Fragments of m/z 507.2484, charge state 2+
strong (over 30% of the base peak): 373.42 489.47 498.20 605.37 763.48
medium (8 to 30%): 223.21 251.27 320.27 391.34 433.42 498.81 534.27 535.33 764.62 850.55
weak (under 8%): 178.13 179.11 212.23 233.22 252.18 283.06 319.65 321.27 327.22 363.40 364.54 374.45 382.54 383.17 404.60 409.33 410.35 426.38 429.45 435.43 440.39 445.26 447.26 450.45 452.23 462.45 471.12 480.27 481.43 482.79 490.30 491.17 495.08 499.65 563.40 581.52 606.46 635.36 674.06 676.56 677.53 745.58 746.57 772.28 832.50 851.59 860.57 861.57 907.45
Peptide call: YSSAATNATK
Estimated probability: 0.99
Competing matches: n/a
Molecular formula: C42H68N12O17 | Precursor mass error: -0.3 ppm | Explained intensity: 70% | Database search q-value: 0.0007 | Stretches of unproven order: N7-K10
Assigned peaks: 223.21: a2; 233.22: b2-H2O; 251.27: b2; 320.27: b3-H2O; 373.42: y8-H2O++; 391.34: b4-H2O; 409.33: b4; 433.42: y4; 462.45: b5-H2O; 480.27: b5; 481.43: b5 iso1; 498.20: precursor-H2O++; 534.27: y5; 535.33: y5 iso1; 563.40: b6-H2O; 581.52: b6; 605.37: y6; 606.46: y6 iso1; 676.56: y7; 745.58: y8-H2O; 763.48: y8; 764.62: y8 iso1; 850.55: y9; 851.59: y9 iso1

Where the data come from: Species listed for the study: Bathymodiolus thermophilus and Bathymodiolus azoricus. The sample: material: gill tissue. The proteins were cleaved with trypsin. The fragment scans are low resolution (about ±0.5 m/z).